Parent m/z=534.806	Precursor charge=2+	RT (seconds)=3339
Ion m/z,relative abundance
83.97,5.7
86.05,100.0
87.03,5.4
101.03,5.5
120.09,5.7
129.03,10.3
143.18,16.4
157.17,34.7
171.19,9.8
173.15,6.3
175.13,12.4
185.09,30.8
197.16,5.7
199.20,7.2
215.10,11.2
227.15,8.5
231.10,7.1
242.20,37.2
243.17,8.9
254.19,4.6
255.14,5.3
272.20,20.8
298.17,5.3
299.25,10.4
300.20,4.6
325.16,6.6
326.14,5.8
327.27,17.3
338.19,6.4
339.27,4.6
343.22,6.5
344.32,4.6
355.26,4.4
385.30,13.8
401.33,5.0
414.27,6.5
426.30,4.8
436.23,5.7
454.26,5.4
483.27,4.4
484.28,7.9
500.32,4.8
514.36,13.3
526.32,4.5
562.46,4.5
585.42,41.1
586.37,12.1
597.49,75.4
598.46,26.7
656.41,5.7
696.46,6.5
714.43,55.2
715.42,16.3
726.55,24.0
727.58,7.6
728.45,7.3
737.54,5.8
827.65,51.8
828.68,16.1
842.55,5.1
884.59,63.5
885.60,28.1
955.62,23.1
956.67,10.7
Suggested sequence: LAGLEAEIPR
Estimated confidence: confident
Cleavages seen: 9 of 9; Organism: Toxoplasma gondii
Annotated peaks: 157.17 [a2 or y1-H2O], 175.13 [y1], 185.09 [b2], 242.20 [b3], 254.19 [y2-H2O], 255.14 [y2-NH3], 272.20 [y2], 327.27 [a4], 355.26 [b4], 385.30 [y3], 414.27 [y7++], 484.28 [b5], 514.36 [y4], 585.42 [y5], 586.37 [y5 iso1], 656.41 [a7], 696.46 [y6-H2O], 714.43 [y6], 715.42 [y6 iso1], 827.65 [y7], 828.68 [y7 iso1], 884.59 [y8], 885.60 [y8 iso1], 955.62 [y9], 956.67 [y9 iso1]

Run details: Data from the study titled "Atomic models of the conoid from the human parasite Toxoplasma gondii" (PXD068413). Species: Toxoplasma gondii. Digestion: trypsin. Spectra from Orbitrap Eclipse. MS2 resolution: low (0.5 m/z tolerance).